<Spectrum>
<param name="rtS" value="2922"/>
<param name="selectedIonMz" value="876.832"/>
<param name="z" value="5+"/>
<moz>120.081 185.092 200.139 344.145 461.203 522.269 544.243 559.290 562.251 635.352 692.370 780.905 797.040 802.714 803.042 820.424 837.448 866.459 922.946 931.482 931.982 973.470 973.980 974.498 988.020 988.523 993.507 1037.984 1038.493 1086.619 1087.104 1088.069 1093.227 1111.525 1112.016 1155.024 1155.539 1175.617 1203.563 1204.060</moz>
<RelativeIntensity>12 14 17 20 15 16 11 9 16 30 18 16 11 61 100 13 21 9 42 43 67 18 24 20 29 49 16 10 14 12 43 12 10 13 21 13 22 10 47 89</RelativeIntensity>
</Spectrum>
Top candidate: GHVDLLGPASEVQKELMGIPSFETPDYSELFSEEKEMIK
Probability: 90%
Modified residues: none; Formula: C195H303N45O65S2; Cleavages seen: 14 of 38; Protein: Butyryl-CoA dehydrogenase (Celly_2543, F0RIL6); Protein's organism: Cellulophaga lytica; Measured neutral mass: 4379.124 Da; Order not fixed by the main ion series: G1-L5, P8-V12, Q13-E15, M17-G18, P25-F31, S32-K39
Peak assignments:
- immonium F, 120.08
- internal-PS, 185.09
- internal-PSFE, 461.20
- b5+, 522.27
- internal-PSFET, 562.25
- b6+, 635.35
- b7+, 692.37
- b15++, 780.91
- y20+++, 802.71
- y20+++ isotope, 803.04
- b16++, 837.45
- y15++, 922.95
- b18++, 931.48
- b18++ isotope, 931.98
- y16++, 973.47
- y16++ isotope, 973.98
- b19++, 988.02
- b19++ isotope, 988.52
- y8+, 993.51
- y17++, 1037.98
- y17++ isotope, 1038.49
- y18++, 1111.53
- y19++, 1155.02
- b12+, 1175.62
- y20++, 1203.56
- y20++ isotope, 1204.06

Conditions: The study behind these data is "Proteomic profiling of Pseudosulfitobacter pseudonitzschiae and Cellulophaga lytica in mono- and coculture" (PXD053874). The study's record names Cellulophaga lytica and Pseudosulfitobacter pseudonitzschiae. The enzyme used for digestion was trypsin. MS/MS on Orbitrap Exploris 480, fragmentation by HCD.